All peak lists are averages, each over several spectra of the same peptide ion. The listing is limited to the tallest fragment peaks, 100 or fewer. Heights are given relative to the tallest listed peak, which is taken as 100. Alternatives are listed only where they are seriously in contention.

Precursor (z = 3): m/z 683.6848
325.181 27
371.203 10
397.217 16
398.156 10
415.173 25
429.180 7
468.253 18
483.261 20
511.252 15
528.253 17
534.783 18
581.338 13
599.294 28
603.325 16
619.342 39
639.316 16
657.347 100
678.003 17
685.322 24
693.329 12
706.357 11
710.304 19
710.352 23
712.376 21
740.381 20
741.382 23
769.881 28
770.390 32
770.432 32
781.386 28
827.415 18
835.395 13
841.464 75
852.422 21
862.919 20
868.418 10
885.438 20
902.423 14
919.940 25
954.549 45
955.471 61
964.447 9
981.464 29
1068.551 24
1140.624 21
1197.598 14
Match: PLNWGAAAAELAGSHLDEVK
Confidence in the match: 0.99
Formula: C91H141N25O29
Theoretical neutral mass: 2048.0327 Da
Explained intensity: 46%
Species: Zea mays
Assignments: 325.18 b3+, 429.18 internal NWGA, 534.78 y10++, 599.29 y11++, 603.33 y5+, 639.32 b6+, 678.00 parent-NH3+++, 693.33 b7-NH3+, 710.35 b7+, 740.38 y6+, 769.88 y16++, 770.39 y16++ isotope, 781.39 b8+, 827.42 y7+, 835.40 b9-NH3+, 852.42 b9+, 862.92 y17++, 902.42 b18++, 919.94 y18++, 955.47 y9+, 981.46 b10+, 1068.55 y10+, 1197.60 y11+

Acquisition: Sample origin: Zea mays. Fragmentation by CID.